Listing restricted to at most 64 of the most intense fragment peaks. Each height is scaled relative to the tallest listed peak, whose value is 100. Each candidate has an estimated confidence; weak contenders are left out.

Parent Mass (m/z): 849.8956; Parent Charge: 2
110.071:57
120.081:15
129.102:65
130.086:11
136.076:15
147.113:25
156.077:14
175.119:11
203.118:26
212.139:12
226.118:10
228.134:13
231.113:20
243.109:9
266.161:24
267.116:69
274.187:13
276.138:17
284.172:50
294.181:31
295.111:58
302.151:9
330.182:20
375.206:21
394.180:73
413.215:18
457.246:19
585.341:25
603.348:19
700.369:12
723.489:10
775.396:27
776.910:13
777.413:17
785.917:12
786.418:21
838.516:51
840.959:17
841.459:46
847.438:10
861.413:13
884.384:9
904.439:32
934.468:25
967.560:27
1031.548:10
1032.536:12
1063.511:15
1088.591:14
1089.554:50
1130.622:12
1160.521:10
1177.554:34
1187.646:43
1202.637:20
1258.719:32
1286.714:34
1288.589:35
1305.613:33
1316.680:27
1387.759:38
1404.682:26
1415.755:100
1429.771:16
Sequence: M[+15.9949]FVQNESFDKYFK
Probability correct: 99%
Elemental formula: C79H111N17O23S
Calculated monoisotopic mass: 1697.7759 Da
Mass error: +0.4 ppm
Share of listed intensity explained: 40%
Annotated peaks: {"Imm-F": 120.08, "y1-H2O": 129.10, "y1-NH3": 130.09, "Imm-Y": 136.08, "y1": 147.11, "b2-CH4SO": 231.11, "a2": 267.12, "y2": 294.18, "b2": 295.11, "b3-CH4SO": 330.18, "internal FVQ": 375.21, "b3": 394.18, "y3": 457.25, "y4": 585.34, "y5": 700.37, "y6": 847.44, "y7": 934.47, "y8": 1063.51, "y9-NH3": 1160.52, "y9": 1177.55, "y10-NH3": 1288.59, "y10": 1305.61, "y11": 1404.68}

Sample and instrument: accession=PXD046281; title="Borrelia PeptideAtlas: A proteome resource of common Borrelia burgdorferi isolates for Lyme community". Sample source (organism): Borreliella burgdorferi. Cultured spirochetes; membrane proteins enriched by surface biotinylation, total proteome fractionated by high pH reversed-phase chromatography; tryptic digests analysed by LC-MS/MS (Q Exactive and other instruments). The sample: run type: fraction series; strain: B31-5A4; extract: total proteome, high pH reversed-phase fractionation; fraction: fraction 5.